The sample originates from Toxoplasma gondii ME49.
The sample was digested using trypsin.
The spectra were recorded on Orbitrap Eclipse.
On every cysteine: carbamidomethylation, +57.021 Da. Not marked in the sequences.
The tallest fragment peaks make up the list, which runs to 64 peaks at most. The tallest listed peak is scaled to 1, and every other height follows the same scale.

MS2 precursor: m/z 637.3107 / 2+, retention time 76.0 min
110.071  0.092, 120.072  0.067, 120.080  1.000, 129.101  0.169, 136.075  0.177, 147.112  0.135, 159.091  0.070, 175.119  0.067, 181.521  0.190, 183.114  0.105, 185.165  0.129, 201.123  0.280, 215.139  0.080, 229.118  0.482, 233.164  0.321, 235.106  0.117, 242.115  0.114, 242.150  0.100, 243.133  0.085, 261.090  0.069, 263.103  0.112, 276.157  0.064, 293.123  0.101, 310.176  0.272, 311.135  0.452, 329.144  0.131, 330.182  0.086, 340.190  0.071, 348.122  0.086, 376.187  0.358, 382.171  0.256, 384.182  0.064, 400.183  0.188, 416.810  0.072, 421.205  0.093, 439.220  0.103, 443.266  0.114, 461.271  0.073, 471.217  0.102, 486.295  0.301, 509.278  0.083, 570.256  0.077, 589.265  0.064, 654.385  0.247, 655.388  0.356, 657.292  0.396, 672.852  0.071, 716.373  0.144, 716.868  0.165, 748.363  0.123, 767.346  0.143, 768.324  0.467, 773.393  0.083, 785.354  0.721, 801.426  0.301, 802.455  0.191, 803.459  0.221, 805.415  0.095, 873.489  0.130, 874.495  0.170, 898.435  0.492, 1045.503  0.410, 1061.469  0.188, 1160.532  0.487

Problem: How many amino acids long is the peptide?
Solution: Number of residues: 10.

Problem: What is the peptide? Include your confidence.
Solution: LDFIQSMEYK 99%

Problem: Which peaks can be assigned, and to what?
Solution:
F immonium 120.080
y1-H2O 129.101
Y immonium 136.075
y1 147.112
a2 201.123
b2 229.118
int DF-CO 235.106
int IQ 242.150
int ME 261.090
int DF 263.103
y2 310.176
int SME 348.122
b3 376.187
y3-H2O 421.205
y3 439.220
y4 570.256
y5 657.292
y6-H2O 767.346
y6-NH3 768.324
y6 785.354
y7 898.435
y8 1045.503
y9 1160.532

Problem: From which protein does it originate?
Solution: Spindle assembly abnormal protein 6 N-terminal domain-containing protein (TGME49_301420, A0A125YIU0), residues 158 to 167.